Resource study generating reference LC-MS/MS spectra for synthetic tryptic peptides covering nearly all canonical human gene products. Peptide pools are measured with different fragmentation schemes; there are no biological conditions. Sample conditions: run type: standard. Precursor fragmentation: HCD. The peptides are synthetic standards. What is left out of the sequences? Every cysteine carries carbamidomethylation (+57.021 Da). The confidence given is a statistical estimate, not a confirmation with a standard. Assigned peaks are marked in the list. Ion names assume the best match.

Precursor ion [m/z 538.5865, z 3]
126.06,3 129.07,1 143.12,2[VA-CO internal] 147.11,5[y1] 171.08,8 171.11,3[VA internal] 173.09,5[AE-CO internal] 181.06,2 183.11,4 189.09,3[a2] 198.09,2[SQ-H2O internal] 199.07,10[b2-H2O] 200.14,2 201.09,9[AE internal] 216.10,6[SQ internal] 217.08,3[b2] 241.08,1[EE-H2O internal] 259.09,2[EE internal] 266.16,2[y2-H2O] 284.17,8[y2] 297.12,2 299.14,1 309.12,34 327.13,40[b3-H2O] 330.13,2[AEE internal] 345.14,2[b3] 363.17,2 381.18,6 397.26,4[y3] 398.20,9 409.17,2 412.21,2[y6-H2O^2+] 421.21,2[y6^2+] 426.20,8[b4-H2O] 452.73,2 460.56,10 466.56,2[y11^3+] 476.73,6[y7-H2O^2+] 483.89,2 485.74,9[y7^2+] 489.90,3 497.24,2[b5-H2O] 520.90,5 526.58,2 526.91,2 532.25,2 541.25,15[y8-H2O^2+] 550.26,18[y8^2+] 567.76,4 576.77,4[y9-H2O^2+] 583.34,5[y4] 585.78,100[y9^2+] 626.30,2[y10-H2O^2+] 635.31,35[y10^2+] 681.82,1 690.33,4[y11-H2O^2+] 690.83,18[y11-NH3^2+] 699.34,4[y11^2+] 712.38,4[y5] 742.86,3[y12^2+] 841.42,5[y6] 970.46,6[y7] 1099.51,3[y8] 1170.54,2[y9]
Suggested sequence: ESQVAEEEEWLHK (confidence 0.99)
Modified residues: none
Chemical formula: C70H104N18O26
Monoisotopic mass: 1612.7369 Da
Order not fixed by the main ion series: none